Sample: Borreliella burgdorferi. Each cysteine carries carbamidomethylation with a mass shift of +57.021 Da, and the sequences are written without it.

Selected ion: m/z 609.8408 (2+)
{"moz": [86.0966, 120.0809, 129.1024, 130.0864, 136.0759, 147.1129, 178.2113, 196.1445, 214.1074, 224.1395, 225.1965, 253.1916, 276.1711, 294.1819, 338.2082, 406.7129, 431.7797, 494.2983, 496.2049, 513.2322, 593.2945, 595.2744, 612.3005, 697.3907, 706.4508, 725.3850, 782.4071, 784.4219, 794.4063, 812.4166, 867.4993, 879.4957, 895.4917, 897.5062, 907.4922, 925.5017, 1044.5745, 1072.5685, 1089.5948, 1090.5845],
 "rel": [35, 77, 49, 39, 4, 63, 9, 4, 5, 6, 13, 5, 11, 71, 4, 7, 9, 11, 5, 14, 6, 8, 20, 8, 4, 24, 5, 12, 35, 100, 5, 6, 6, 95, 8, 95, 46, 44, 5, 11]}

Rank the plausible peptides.
(ac)-LN(deam)PIMLSLFK
Certainty: 90%

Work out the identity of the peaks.
immonium L/I	86.10
immonium F	120.08
y1-H2O	129.10
y1-NH3	130.09
y1	147.11
y2-H2O	276.17
y2	294.18
y4	494.30
b5-NH3	595.27
b5	612.30
a6	697.39
b6	725.39
a7	784.42
b7-H2O	794.41
b7	812.42
a8	897.51
b8-H2O	907.49
b8	925.50
a9	1044.57
b9	1072.57

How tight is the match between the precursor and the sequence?
The m/z calculates to 609.8438, so the error is -4.9 ppm.

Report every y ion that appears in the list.
y1, y2 and y4.

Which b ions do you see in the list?
b5, b6, b7, b8 and b9.